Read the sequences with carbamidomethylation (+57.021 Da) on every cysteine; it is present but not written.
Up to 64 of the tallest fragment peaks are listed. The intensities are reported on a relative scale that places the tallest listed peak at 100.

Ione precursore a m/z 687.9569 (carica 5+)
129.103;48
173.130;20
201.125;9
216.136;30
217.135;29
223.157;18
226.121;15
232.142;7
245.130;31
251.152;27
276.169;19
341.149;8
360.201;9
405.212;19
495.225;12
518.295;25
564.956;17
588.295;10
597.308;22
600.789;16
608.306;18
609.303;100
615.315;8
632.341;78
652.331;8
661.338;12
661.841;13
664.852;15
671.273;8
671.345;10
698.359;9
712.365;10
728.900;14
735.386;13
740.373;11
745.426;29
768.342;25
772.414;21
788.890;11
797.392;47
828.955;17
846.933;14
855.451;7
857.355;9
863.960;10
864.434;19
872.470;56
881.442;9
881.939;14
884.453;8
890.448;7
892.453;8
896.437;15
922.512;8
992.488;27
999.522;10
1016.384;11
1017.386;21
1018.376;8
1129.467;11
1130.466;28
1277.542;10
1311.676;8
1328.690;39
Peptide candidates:
  HLEDICKPTVQTGNVSISKPETQQLNLETR	confident
Chemical formula: C145H243N43O51S | Matched intensity: 58% | From protein: Eukaryotic translation initiation factor 3 subunit A (LOC113502878, A0A7E5WI27) | Organism: Trichoplusia ni | Neutral mass: 3434.748 Da | Stretches of unproven order: H1-L2, E3-D4, P8-V10, T12-G13, P20-Q24, T29-R30
Fragment ions: y2 = 276.17; y3 = 405.21; y4 = 518.30; y5 = 632.34; y6 = 745.43; y11 = 1328.69; y11^2 = 664.85; y12^2 = 728.90; y13^2 = 772.41; y14^2 = 828.96; y15^2 = 872.47; b2 = 251.15; b4 = 495.23; b5 = 608.31; b6 = 768.34; b7 = 896.44; b10^2 = 597.31; b11^2 = 661.34; b13^2 = 740.37; b14^2 = 797.39; b15^2 = 846.93; b15^3 = 564.96; b16^2 = 890.45; y5-NH3 = 615.32; y11-NH3 = 1311.68; y15-NH3^2 = 863.96; b11-H2O^2 = 652.33; b16-H2O^2 = 881.44; b16-NH3^2 = 881.94; a2 = 223.16; internal-TV-CO = 173.13; internal-TV = 201.13; internal-SK = 216.14; b11^2 isotope = 661.84

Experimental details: The sample derives from Trichoplusia ni. Sample conditions: strain: High Five cells; material: purified recombinant human UBR4/KCMF1/CALM1 complex with copurified insect proteins; extract: HisTrap affinity and size-exclusion purification. The peptides come from proteins digested with trypsin. Which instrument and fragmentation? Orbitrap Exploris 480 and HCD.